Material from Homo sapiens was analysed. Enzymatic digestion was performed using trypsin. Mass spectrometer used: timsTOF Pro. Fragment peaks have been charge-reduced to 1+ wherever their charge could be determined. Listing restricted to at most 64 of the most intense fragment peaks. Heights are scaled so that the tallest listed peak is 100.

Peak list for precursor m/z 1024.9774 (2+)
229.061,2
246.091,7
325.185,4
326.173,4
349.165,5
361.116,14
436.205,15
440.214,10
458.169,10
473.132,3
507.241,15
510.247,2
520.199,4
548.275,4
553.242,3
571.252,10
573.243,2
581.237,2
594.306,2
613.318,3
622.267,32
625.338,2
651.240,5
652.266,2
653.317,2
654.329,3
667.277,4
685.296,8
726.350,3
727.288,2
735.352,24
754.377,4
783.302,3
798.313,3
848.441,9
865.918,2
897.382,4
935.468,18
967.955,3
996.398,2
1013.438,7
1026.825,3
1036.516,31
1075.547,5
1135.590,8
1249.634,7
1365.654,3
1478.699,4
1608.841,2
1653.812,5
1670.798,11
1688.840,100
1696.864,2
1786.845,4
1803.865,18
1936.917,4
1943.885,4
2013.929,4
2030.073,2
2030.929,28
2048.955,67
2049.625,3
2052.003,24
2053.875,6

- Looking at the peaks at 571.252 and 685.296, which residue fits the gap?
  The two peaks differ by 114.044; this matches asparagine (N), residue mass 114.043.

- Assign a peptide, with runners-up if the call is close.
  1. NMDPLNDNVTSLLN(+0.98)ASSDK - 99%

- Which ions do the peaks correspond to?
  1688.840 [y16], 2048.955 [precursor], 622.267 [y6], 1036.516 [y10], 735.352 [y7], 935.468 [y9], 1803.865 [y17], 436.205 [y4], 507.241 [y5], 361.116 [b3], 440.214 [int. DPLN], 571.252 [b5], 458.169 [b4], 848.441 [y8], 685.296 [b6], 1135.590 [y11], 246.091 [b2], 1249.634 [y12], 1013.438 [b9], 326.173 [int. DPL], 325.185 [int. PLN], 1786.845 [y17-NH3], 667.277 [b6-H2O], 1478.699 [y14], 553.242 [b5-H2O], 783.302 [b7-NH3], 967.955 [y18++], 996.398 [b9-NH3], 229.061 [b2-NH3], 510.247 [y10-NH3++]

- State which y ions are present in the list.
  y4, y5, y6, y7, y8, y9, y10, y11, y12, y14, y16, y17 and y18.